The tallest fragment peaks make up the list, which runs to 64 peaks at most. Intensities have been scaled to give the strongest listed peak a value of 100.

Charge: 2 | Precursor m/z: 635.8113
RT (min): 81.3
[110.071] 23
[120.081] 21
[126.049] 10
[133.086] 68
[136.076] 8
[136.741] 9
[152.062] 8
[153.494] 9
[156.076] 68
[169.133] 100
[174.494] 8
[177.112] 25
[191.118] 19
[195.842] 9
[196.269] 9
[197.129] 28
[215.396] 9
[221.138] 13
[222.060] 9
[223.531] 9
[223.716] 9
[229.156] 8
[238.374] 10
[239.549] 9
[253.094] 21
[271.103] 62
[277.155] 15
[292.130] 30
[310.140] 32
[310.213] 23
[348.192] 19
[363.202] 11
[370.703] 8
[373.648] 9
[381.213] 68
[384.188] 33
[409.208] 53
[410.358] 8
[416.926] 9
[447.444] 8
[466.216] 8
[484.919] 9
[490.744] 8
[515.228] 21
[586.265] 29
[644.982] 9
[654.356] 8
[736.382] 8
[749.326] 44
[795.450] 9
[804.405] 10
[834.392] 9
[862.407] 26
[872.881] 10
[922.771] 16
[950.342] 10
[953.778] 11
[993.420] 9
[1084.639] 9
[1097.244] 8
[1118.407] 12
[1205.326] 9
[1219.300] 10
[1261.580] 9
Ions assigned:
110.071 → H immonium
136.076 → Y immonium
156.076 → y1
253.094 → y2-H2O
271.103 → y2
292.130 → b3-H2O
310.140 → b3
310.213 → internal-PVL
348.192 → internal-LYA
381.213 → a4
384.188 → y3
409.208 → b4
515.228 → y4
586.265 → y5
749.326 → y6
862.407 → y7
Candidate: (-17.03)-QTPVLYAMLDH
How sure: 0.99
Other contenders: none
Formula: C58H87N13O17S
Calculated monoisotopic mass: 1269.6064 Da
Error: +1.3 ppm
Source protein: Myelin protein P0 (MPZ, P25189)
Location: 215-225

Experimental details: The specimen is from Homo sapiens. Sample conditions: clinical group: histologically normal; time: adult; material: spinal cord; extract: basic reversed-phase peptide fractionation; method: basic reversed-phase fractionation, LTQ Orbitrap Elite; fraction: 17. Dissociation method: HCD.